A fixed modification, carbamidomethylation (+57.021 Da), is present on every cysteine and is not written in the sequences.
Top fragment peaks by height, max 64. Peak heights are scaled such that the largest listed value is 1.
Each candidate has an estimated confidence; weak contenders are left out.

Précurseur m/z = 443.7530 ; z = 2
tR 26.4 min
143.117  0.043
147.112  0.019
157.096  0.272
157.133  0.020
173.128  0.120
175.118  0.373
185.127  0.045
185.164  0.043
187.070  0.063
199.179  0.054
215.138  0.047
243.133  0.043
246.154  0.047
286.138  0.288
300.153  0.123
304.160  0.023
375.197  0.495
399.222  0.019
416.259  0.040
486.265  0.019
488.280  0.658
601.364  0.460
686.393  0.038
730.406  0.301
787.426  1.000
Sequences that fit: {"VGELIAER": 0.85}
Molecular formula: C38H67N11O13; Calculated mass: 885.4920 Da; Error: -0.6 ppm; Matched intensity: 91%; Observed mass: 885.491 Da; Order not fixed by the main ion series: none
What each peak is:
175.118: y1
304.160: y2
375.197: y3
488.280: y4
601.364: y5
730.406: y6
787.426: y7
157.096: b2
286.138: b3
399.222: b4
157.133: internal IA-CO
185.127: internal IA
187.070: internal GE
215.138: internal EL-CO
243.133: internal EL
300.153: internal GEL

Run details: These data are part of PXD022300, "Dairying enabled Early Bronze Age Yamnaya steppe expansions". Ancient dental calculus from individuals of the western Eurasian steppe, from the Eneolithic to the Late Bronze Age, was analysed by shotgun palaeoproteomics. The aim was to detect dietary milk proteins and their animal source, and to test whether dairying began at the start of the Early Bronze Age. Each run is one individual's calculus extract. Experimental condition: organism: Homo sapiens; material: dental calculus (ancient). Protease for the digest: trypsin. Instrument: Q Exactive HF.